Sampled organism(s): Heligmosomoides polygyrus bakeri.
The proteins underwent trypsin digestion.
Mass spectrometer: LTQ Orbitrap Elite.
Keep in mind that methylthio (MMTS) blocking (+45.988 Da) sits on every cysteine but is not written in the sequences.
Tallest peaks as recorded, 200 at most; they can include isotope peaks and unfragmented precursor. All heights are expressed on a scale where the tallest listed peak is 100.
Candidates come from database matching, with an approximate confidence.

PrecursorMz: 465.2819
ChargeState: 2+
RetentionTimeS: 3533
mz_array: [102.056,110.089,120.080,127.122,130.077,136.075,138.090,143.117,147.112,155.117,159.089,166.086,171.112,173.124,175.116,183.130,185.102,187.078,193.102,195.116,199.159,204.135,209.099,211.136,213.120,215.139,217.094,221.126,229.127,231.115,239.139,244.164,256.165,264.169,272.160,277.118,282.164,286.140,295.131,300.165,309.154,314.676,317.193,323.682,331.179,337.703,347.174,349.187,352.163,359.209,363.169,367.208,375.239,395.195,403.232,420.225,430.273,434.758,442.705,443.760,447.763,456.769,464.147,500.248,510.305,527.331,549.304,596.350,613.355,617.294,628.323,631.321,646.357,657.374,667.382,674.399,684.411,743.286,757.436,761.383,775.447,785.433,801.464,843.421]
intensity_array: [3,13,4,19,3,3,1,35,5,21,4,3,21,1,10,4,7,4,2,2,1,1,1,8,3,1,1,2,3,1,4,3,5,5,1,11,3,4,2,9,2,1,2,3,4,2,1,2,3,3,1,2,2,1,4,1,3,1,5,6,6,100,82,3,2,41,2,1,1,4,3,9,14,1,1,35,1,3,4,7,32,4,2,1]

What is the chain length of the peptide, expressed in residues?
The peptide is 8 residues long.

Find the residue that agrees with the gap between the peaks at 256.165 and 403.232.
The interval measures 147.067 and matches phenylalanine (F), residue mass 147.068.

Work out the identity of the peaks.
175.116 y1
317.193 y3
430.273 y4
527.331 y5
264.169 y5²⁺
674.399 y6
337.703 y6²⁺
775.447 y7
155.117 b1
256.165 b2
403.232 b3
684.411 b6
229.127 y2-NH3
300.165 y3-NH3
510.305 y5-NH3
657.374 y6-NH3
757.436 y7-H2O
239.139 b2-NH3
596.350 b5-NH3
667.382 b6-NH3
127.122 a1
375.239 a3
456.769 precursor-NH3²⁺
120.080 imm(F)

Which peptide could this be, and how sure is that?
* [Delta:H(2)C(2)]-KTFPIAAR: good

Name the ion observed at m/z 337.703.
Peak m/z 337.703 -> y6²⁺: the last 6 residues (FPIAAR), charge 2+.

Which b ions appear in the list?
b1, b2, b3 and b6.